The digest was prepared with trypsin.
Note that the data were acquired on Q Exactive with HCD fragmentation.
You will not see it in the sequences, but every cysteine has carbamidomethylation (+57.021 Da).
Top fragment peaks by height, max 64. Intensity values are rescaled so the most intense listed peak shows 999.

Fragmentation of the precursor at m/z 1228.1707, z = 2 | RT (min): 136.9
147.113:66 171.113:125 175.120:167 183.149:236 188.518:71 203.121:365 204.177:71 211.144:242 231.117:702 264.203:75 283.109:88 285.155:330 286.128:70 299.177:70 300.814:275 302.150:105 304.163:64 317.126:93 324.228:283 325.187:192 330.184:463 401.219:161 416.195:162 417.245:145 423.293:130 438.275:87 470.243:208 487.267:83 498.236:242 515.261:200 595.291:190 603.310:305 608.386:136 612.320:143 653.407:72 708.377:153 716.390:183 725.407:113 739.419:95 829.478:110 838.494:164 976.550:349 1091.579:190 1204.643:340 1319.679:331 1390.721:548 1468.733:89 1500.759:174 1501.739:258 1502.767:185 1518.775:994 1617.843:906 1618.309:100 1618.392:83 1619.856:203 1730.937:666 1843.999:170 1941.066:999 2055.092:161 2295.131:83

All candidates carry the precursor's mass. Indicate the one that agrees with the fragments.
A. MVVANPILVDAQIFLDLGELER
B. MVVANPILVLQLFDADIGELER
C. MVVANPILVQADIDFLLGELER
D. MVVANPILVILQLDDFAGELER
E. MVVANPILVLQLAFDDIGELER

Answer: C

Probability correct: 0.99
Ion assignments: y17 at 1941.07; y13 at 1518.78; y14 at 1617.84; b2 at 231.12; y15 at 1730.94; y12 at 1390.72; b3 at 330.18; a2 at 203.12; y8 at 976.55; y10 at 1204.64; y11 at 1319.68; internal-VAN at 285.16; y5 at 603.31; internal-PIL at 324.23; y13-NH3 at 1501.74; internal-PI at 211.14; b5-NH3 at 498.24; internal-PI-CO at 183.15; b5 at 515.26; internal-NPI at 325.19; y9 at 1091.58; b6-NH3 at 595.29; y6 at 716.39; y13-H2O at 1500.76; y16 at 1844.00; y1 at 175.12; b8 at 838.49; y18 at 2055.09; b4 at 401.22; b7-NH3 at 708.38; y3 at 417.25; b6 at 612.32; internal-PILV at 423.29; internal-VA at 171.11; b7 at 725.41; y7 at 829.48; a5 at 487.27; y2 at 304.16